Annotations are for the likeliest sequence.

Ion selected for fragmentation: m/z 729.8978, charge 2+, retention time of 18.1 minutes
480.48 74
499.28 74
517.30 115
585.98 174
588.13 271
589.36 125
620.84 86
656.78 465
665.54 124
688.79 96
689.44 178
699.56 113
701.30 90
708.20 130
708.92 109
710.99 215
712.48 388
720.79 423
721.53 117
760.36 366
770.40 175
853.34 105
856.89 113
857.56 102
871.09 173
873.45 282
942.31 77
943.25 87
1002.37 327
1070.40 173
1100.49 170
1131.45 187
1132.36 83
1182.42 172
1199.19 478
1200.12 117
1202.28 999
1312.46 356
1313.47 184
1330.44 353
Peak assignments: 499.28 = y4-H2O | 517.30 = y4 | 585.98 = b5 | 588.13 = y5 | 656.78 = b12++ or y12-H2O++ | 689.44 = y6 | 720.79 = precursor-H2O++ | 721.53 = precursor-NH3++ | 760.36 = y7 | 770.40 = b7 | 853.34 = b8-H2O | 871.09 = b8 | 873.45 = y8 | 942.31 = b9 | 1002.37 = y9 | 1070.40 = b10 | 1131.45 = y10 | 1132.36 = y10 isotope | 1182.42 = b11-NH3 | 1199.19 = b11 | 1200.12 = b11 isotope | 1202.28 = y11 | 1312.46 = b12 | 1313.47 = b12 isotope | 1330.44 = y12
Top hit: KQAEELATAQELK
Estimated probability: 0.99
PTMs: none
Molecular formula: C62H107N17O23
Monoisotopic mass: 1457.7726 Da
Precursor mass error: +5.8 ppm
Backbone bonds with an ion: 12 of 12
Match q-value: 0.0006
Source protein: Large ribosomal subunit protein bL9 (rplI, A0A2T5III4)
Residues: 56-68
Stretches of unproven order: none

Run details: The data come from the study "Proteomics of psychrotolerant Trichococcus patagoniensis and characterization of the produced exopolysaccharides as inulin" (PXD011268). This one is from Trichococcus patagoniensis. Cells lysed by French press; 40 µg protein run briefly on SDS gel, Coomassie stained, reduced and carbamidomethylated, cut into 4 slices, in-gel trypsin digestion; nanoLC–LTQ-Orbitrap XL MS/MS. Conditions of this sample: strain: DSM 18806T; material: cells; treatment: growth at 30 °C; extract: French press lysate, in-gel tryptic digest; fraction: gel slice d. Digestion: trypsin. The fragments were produced by CID. Fragment masses are of low resolution, good to about 0.5 m/z.